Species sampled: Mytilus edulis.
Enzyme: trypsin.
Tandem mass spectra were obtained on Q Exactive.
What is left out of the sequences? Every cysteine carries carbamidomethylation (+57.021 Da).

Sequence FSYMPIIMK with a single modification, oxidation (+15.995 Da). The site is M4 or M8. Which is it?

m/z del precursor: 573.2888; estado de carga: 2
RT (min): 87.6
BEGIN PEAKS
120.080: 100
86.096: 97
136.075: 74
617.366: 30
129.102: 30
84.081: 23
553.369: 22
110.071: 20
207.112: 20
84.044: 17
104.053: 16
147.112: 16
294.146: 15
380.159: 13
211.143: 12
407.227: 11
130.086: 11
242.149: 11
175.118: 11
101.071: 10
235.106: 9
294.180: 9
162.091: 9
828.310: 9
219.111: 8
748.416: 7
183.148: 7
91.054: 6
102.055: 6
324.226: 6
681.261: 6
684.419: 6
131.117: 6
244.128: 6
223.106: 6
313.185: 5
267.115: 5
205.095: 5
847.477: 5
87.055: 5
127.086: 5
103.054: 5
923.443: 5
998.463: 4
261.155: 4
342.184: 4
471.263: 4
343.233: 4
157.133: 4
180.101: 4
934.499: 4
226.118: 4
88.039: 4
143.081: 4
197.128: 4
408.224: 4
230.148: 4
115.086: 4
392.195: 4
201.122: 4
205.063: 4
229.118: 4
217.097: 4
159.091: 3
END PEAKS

Ion evidence (y2 at 294.146, y3 at 407.227 and y5 at 617.366) fits M8, not M4. It is on M8, making the peptide FSYMPIIM[Oxidation]K.

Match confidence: 99%
Peak identities:
| m/z | ion |
|---|---|
| 84.081 | K-NH3 immonium |
| 86.096 | L/I immonium |
| 104.053 | M immonium |
| 120.080 | F immonium |
| 129.102 | y1-H2O |
| 130.086 | y1-NH3 |
| 136.075 | Y immonium |
| 147.112 | y1 |
| 183.148 | int(PI-CO) |
| 207.112 | a2 |
| 211.143 | int(PI) |
| 217.097 | b2-H2O |
| 230.148 | y2-CH4SO |
| 235.106 | b2 |
| 294.146 | y2 |
| 324.226 | int(PII) |
| 342.184 | int(MPI) |
| 343.233 | y3-CH4SO |
| 380.159 | b3-H2O |
| 407.227 | y3 |
| 471.263 | int(PIIM[Oxidation]) |
| 553.369 | y5-CH4SO |
| 617.366 | y5 |
| 934.499 | y8-CH4SO |